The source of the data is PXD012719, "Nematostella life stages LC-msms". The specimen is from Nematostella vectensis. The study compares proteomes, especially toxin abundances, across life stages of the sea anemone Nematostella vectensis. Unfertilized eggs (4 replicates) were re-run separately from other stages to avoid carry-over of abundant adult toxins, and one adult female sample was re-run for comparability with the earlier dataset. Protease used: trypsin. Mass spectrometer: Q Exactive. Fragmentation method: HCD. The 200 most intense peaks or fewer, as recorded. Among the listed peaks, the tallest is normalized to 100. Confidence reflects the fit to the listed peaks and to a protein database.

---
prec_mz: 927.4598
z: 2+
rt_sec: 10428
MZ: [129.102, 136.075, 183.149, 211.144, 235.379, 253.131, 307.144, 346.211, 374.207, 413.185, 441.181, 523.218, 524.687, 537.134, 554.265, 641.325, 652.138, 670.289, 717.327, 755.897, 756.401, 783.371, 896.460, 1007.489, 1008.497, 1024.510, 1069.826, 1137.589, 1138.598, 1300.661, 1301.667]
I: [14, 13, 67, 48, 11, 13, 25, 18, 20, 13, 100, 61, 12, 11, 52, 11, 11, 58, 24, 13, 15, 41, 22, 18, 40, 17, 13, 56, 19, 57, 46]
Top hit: C(pyrocam)SLPLYLQLLFSEC(cam)K 70%
Fragment assignments: 441.181 (b4), 183.149 (LP-CO internal), 523.218 (y4), 670.289 (y5), 1300.661 (y10), 1137.589 (y9), 554.265 (b5), 211.144 (LP internal), 1301.667 (y10 isotope), 783.371 (y6), 307.144 (y2), 717.327 (b6), 896.460 (y7), 374.207 (PLY internal), 1138.598 (y9 isotope), 1007.489 (y8-NH3), 1024.510 (y8), 756.401 (y12²⁺ isotope), 129.102 (y1-H2O), 755.897 (y12²⁺), 413.185 (a4), 136.075 (Y immonium)